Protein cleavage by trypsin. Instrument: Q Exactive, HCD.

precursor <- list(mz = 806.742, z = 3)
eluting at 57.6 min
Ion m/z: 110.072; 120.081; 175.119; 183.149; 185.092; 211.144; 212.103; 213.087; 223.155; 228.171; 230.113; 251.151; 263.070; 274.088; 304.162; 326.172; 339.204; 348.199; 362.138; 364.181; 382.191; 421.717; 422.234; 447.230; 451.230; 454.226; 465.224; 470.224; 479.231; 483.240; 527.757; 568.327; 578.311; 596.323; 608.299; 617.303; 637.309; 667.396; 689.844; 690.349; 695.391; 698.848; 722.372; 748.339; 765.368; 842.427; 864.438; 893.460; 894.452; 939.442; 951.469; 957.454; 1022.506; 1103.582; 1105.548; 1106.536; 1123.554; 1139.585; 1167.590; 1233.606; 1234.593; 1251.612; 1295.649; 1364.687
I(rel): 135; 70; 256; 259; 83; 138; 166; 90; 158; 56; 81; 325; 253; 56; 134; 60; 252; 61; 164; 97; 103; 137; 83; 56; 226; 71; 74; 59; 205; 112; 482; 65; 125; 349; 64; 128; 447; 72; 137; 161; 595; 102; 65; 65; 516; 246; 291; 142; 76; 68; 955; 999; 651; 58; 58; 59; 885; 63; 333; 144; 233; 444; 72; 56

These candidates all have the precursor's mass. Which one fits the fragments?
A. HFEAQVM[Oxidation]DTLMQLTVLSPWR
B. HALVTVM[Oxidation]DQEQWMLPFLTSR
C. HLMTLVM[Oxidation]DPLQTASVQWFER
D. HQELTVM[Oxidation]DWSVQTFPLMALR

Selected: C, HLMTLVM[Oxidation]DPLQTASVQWFER. Matches (b and y ions) = 1 for A, 2 for B, 25 for C and 1 for D.

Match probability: 0.99
Matched peaks:
imm. H: 110.072
imm. F: 120.081
y1: 175.119
PL-CO internal: 183.149
DP-CO internal: 185.092
PL internal: 211.144
QT-H2O internal: 212.103
DP internal: 213.087
a2: 223.155
QT internal: 230.113
b2: 251.151
M[Oxidation]D internal: 263.070
y2: 304.162
DPL internal: 326.172
PLQ internal: 339.204
b6++: 348.199
VM[Oxidation]D internal: 362.138
b3-H2O: 364.181
b3: 382.191
b7++: 421.717
y3: 451.230
b4-H2O: 465.224
b8-H2O++: 470.224
b8++: 479.231
b4: 483.240
b9++: 527.757
a5: 568.327
b5-H2O: 578.311
b5: 596.323
y10-H2O++: 617.303
y4: 637.309
a6: 667.396
b12-H2O++: 689.844
b12-H2O++ M+1: 690.349
b6: 695.391
b12++: 698.848
y12-H2O++: 722.372
y5-NH3: 748.339
y5: 765.368
b7: 842.427
y6: 864.438
b8-CH4SO: 893.460
b8-H2O: 939.442
y7: 951.469
b8: 957.454
y8: 1022.506
y9-H2O: 1105.548
y9-NH3: 1106.536
y9: 1123.554
b10: 1167.590
y10-H2O: 1233.606
y10-NH3: 1234.593
y10: 1251.612
b11: 1295.649
y11: 1364.687